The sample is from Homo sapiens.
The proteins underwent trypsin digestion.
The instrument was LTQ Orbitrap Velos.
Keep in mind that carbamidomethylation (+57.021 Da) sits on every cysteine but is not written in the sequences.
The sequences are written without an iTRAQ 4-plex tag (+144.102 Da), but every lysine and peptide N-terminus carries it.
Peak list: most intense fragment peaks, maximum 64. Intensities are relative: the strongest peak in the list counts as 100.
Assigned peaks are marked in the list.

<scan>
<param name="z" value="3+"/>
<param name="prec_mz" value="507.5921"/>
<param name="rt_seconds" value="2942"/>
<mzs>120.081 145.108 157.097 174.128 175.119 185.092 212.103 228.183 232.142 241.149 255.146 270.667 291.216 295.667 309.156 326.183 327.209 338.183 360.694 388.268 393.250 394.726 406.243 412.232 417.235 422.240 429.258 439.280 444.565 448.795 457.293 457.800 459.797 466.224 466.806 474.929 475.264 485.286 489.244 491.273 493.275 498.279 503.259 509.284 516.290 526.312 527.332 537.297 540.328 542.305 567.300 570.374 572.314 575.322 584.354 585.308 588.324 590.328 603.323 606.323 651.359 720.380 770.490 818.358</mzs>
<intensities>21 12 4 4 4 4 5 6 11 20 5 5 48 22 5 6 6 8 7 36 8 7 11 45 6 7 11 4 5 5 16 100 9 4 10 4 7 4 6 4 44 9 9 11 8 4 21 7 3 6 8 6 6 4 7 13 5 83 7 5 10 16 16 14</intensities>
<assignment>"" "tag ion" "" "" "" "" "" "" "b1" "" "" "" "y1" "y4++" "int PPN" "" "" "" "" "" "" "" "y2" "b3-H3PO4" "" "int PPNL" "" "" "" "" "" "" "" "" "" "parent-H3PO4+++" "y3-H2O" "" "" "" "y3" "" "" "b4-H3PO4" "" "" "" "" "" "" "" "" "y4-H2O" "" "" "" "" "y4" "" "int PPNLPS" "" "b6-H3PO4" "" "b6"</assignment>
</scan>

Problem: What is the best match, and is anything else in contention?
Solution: SPT(ph)PPNLPSDK
Certainty: very high

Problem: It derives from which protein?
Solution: Rho GTPase-activating protein 32 (ARHGAP32, A7KAX9), residues 1234 to 1244.

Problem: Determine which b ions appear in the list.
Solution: b1 and b6.

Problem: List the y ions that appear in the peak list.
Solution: y1, y2, y3 and y4.

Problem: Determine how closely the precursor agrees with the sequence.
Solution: The error is +1.2 ppm, given a calculated m/z of 507.5915.